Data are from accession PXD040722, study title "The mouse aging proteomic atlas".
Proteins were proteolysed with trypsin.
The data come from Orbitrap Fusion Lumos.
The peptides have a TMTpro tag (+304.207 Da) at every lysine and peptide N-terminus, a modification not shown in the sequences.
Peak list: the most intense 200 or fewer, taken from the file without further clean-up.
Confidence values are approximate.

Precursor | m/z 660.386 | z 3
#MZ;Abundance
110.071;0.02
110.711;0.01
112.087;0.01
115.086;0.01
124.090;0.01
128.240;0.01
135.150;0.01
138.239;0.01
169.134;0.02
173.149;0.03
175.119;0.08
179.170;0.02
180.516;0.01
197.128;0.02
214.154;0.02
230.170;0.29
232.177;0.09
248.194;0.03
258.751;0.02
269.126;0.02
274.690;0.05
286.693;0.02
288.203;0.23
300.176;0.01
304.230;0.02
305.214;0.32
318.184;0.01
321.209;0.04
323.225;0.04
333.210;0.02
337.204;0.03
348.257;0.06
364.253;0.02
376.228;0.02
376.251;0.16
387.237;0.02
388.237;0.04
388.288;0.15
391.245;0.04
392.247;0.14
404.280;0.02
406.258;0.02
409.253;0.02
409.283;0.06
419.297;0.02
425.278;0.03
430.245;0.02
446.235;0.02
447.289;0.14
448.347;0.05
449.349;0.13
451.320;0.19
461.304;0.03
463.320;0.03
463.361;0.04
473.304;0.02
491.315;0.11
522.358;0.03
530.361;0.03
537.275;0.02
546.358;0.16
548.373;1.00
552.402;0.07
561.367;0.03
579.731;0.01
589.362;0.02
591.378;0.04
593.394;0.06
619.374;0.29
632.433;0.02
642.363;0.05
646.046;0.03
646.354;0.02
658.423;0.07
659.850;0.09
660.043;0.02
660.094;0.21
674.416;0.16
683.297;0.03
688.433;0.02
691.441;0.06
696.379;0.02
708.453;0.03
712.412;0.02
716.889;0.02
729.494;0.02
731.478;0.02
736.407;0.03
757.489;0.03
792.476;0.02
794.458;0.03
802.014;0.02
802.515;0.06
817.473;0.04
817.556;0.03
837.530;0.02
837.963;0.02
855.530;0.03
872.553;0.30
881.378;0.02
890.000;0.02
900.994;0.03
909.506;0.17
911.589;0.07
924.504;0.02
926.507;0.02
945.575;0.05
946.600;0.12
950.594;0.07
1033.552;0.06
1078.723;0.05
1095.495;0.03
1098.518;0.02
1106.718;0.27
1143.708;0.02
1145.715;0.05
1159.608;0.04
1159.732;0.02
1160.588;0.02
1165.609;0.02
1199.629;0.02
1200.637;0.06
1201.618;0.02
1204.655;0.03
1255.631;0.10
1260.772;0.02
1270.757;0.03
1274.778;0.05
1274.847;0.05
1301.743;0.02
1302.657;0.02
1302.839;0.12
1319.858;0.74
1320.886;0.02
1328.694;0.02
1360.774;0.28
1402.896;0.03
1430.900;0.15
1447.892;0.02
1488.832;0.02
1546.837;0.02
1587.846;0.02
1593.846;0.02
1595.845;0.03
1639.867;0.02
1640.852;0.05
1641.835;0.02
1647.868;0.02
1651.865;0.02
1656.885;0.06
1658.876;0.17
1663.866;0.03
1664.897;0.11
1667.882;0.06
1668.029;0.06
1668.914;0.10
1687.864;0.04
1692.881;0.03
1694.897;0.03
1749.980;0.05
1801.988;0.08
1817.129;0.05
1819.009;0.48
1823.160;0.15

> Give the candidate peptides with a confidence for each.
SVQPTSEERIPK, very strong, 99%

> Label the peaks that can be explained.
451.32 y1 +K | 548.37 y2 +P | 274.69 y2²⁺ | 817.56 y4 +RI | 409.28 y4²⁺ | 946.60 y5 +E | 1360.77 y9 | 1488.83 y10 +Q | 794.46 y11²⁺ +V | 392.25 b1 +S | 491.32 b2 +V | 619.37 b3 +Q | 817.47 b5 +PT | 1033.55 b7 +SE | 530.36 y2-H2O | 736.41 y10-NH3²⁺ | 473.30 b2-H2O | 364.25 a1 | 463.32 a2 | 591.38 a3 | 112.09 immonium R-NH3 | 305.21 tag ion | 135.15 reporter ion

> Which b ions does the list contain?
b1, b2, b3, b5 and b7.

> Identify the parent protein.
Septin-9 (Septin9, Q80UG5), residues 325 to 336.

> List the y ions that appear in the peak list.
y1, y2, y4, y5, y9, y10 and y11.

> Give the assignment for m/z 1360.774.
At m/z 1360.774 the ion is y9, which denotes the last 9 residues (PTSEERIPK), charge 1+.